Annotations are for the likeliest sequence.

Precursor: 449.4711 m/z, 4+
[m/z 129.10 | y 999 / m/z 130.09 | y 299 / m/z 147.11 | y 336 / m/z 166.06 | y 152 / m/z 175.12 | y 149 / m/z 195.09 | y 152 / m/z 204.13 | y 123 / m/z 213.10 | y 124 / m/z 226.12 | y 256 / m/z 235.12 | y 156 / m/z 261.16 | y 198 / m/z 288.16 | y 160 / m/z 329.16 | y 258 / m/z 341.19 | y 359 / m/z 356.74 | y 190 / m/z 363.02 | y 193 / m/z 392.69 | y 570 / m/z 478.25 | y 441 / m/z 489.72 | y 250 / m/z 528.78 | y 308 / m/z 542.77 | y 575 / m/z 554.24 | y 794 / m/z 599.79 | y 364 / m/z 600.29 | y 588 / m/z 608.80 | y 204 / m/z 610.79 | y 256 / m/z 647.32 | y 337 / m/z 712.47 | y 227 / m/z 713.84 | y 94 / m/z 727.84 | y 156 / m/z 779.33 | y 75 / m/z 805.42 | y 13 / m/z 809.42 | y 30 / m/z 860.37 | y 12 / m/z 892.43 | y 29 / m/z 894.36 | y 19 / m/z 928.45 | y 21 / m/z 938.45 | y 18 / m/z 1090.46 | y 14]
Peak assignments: {"y1": 147.11, "y2": 204.13, "y3": 341.19, "y4": 478.25, "y5 2+": 288.16, "b3": 329.16, "b8 2+": 489.72, "b9 2+": 554.24, "b10 2+": 610.79, "b12 2+": 727.84, "y1-H2O": 129.10, "y1-NH3": 130.09, "b7-NH3": 860.37, "b9-NH3": 1090.46}
Call: GRDYRDNTELPHHGK
Estimated confidence: confident
Theoretical neutral mass: 1793.8557 Da | Bonds covered: 8 of 14 | Protein: Phosphatidylinositol 3,4,5-trisphosphate 5-phosphatase 1 (Inpp5d, Q9ES52) | Location: 1163-1177 | Measured neutral mass: 1793.855 Da | Stretches of unproven order: G1-D3, Y4-T8

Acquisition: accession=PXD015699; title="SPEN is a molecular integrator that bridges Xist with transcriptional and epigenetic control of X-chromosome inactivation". The specimen is from Mus musculus. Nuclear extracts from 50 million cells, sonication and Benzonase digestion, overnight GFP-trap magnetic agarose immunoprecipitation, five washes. The sample: material: nuclear extract; extract: GFP-trap immunoprecipitate. Protein digestion was performed with trypsin. Instrument used: Q Exactive HF-X. Fragmentation used: HCD.